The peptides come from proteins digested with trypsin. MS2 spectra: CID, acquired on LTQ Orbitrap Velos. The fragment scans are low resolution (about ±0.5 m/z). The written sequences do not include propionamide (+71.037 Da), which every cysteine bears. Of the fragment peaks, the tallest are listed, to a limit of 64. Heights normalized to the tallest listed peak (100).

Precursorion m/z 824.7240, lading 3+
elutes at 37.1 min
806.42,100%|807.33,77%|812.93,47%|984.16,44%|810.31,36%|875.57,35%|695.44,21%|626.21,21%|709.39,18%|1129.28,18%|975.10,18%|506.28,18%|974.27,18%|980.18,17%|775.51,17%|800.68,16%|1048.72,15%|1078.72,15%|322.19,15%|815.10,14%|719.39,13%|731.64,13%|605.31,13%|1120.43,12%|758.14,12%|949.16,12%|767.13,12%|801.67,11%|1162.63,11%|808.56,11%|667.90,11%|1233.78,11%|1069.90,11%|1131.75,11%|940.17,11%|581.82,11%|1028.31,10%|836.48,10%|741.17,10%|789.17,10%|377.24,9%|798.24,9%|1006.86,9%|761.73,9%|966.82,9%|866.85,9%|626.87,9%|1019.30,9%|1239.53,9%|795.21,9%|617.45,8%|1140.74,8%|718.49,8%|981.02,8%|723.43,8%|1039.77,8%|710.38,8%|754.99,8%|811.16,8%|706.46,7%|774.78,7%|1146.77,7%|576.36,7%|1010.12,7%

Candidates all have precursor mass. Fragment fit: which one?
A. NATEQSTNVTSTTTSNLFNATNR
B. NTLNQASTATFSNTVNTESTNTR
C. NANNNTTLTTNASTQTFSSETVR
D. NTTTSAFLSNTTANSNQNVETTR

Result: D, NTTTSAFLSNTTANSNQNVETTR. The number of matched b and y ions is 1 for A, 2 for B, 1 for C and 22 for D.

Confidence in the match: 0.99
Peak labels: 377.24 y3 +TTR; 506.28 y4 +E; 605.31 y5 +V; 719.39 y6 +N; 1162.63 y10; 581.82 y10^2; 1233.78 y11 +A; 617.45 y11^2; 667.90 y12^2 +T; 718.49 y13^2 +T; 775.51 y14^2 +N; 875.57 y16^2 +LS; 949.16 y17^2 +F; 1028.31 y19^2 +SA; 1078.72 y20^2 +T; 1129.28 y21^2 +T; 576.36 b6; 723.43 b7 +F; 836.48 b8 +L; 1239.53 b12; 984.16 b19^2; 706.46 b7-NH3; 975.10 b19-H2O^2; 1039.77 b20-H2O^2; 1140.74 b22-H2O^2; 1048.72 b20^2 or y9